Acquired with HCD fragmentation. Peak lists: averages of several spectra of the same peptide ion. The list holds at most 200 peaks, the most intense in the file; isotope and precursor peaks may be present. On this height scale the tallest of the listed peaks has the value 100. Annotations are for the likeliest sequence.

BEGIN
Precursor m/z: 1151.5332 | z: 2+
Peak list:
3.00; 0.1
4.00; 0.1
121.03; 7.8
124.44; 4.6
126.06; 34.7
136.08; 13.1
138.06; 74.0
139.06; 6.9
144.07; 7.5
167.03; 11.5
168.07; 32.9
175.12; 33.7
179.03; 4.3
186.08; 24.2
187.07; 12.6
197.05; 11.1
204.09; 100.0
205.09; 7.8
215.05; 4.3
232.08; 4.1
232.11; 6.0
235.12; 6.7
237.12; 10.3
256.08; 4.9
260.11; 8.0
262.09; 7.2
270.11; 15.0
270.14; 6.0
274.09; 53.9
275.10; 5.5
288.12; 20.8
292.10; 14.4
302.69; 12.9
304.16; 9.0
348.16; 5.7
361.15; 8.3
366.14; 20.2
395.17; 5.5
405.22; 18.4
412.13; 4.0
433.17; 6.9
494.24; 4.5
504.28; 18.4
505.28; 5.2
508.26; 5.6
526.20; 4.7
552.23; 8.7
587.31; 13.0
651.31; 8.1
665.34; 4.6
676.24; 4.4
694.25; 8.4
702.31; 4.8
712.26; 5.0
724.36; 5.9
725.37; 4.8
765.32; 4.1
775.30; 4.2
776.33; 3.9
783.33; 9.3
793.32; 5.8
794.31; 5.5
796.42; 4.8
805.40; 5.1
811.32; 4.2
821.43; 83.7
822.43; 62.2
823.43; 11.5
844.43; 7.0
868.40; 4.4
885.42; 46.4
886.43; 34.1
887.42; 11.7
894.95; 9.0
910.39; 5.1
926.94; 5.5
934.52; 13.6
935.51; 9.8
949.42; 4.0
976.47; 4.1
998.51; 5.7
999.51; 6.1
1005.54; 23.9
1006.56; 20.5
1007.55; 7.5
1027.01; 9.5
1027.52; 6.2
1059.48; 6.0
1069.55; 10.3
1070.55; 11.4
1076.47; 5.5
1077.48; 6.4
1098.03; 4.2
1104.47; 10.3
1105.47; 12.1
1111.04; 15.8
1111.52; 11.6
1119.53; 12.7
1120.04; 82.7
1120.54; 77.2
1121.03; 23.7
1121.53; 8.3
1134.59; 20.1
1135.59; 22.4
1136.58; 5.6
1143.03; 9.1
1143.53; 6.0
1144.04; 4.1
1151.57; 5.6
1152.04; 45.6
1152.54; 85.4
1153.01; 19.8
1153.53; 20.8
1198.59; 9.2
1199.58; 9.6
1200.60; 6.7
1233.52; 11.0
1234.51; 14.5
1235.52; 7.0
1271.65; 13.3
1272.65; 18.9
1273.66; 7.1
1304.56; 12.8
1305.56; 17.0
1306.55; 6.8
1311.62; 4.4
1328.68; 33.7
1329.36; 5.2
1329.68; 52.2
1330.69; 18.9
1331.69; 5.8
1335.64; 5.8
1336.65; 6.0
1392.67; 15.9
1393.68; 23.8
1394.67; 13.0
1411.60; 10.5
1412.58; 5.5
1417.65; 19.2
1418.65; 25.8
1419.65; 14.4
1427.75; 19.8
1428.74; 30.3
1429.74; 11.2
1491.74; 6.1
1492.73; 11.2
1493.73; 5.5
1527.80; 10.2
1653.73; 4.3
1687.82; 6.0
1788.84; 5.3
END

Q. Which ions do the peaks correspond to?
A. 175.12: y1 | 304.16: y2 | 504.28: y4 | 651.31: y5 | 885.42: y7 | 998.51: y8 | 1069.55: y9 | 1198.59: y10 | 1335.64: y11 | 1392.67: y12 | 1491.74: y13 | 187.07: b2 | 288.12: b3 | 552.23: b5 | 712.26: b6 | 811.32: b7 | 910.39: b8 | 1104.47: b10 | 1233.52: b11 | 1304.56: b12 | 1417.65: b13 | 949.42: b17++ | 587.31: y5-CH4SO | 821.43: y7-CH4SO | 868.40: y7-NH3 | 934.52: y8-CH4SO | 1005.54: y9-CH4SO | 1134.59: y10-CH4SO | 1271.65: y11-CH4SO | 1328.68: y12-CH4SO | 1427.75: y13-CH4SO | 270.11: b3-H2O | 433.17: b4-H2O | 694.25: b6-H2O | 793.32: b7-H2O | 783.33: a7 | 1076.47: a10 | 1119.53: precursor-CH4SO++ | 1143.03: precursor-NH3++ | 348.16: int. M[Oxidation]VT | 361.15: int. TC[Carbamidomethyl]V | 395.17: int. GHEA | 526.20: int. TYTC[Carbamidomethyl] | 136.08: immonium Y | 505.28: y4 M+1 | 794.31: b7-H2O M+1 | 822.43: y7-CH4SO M+1 | 823.43: y7-CH4SO M+2 | 886.43: y7 M+1 | 887.42: y7 M+2 | 935.51: y8-CH4SO M+1 | 999.51: y8 M+1 | 1006.56: y9-CH4SO M+1 | 1007.55: y9-CH4SO M+2 | 1070.55: y9 M+1 | 1077.48: a10 M+1 | 1105.47: b10 M+1 | 1135.59: y10-CH4SO M+1 | 1136.58: y10-CH4SO M+2 | 1143.53: precursor-NH3++ M+1 | 1144.04: precursor-NH3++ M+2 | 1199.58: y10 M+1 | 1200.60: y10 M+2 | 1234.51: b11 M+1 | 1235.52: b11 M+2 | 1272.65: y11-CH4SO M+1 | 1273.66: y11-CH4SO M+2 | 1305.56: b12 M+1 | 1306.55: b12 M+2 | 1329.68: y12-CH4SO M+1 | 1330.69: y12-CH4SO M+2 | 1331.69: y12-CH4SO M+3 | 1336.65: y11 M+1 | 1393.68: y12 M+1 | 1394.67: y12 M+2 | 1418.65: b13 M+1 | 1419.65: b13 M+2 | 1428.74: y13-CH4SO M+1 | 1429.74: y13-CH4SO M+2

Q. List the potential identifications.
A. GETYTC[Carbamidomethyl]VVGHEALPHM[Oxidation]VTER
Est. probability: 99%